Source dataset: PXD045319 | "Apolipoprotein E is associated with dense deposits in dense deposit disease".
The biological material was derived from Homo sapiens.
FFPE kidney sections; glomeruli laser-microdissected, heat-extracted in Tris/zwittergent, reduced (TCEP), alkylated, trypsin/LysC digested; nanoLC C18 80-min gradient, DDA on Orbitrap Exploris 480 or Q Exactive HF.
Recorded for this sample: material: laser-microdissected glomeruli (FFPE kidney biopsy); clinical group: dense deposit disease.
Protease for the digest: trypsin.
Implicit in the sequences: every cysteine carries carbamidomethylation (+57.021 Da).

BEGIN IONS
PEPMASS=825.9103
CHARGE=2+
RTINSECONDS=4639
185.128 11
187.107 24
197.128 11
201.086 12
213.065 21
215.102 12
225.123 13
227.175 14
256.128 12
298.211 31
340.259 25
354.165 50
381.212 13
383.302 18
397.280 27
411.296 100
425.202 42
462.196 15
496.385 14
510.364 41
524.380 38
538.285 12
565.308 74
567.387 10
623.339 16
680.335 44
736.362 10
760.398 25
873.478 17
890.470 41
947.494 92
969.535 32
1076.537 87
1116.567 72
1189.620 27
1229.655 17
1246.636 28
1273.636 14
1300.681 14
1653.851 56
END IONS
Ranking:
* DVW(+3.99)GIEGPIDAAFTR, 0.90
Mods: oxidation to kynurenine on W3 | Molecular formula: C74H111N19O24 | Monoisotopic mass: 1649.8049 Da | Precursor error: +0.7 ppm | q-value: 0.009 | Species: Homo sapiens | Observed mass: 1649.806 Da
Ions assigned: 187.107 = a2, 215.102 = b2, 462.196 = b4, 565.308 = y5, 680.335 = y6, 890.470 = y8, 947.494 = y9, 1076.537 = y10, 1189.620 = y11, 1246.636 = y12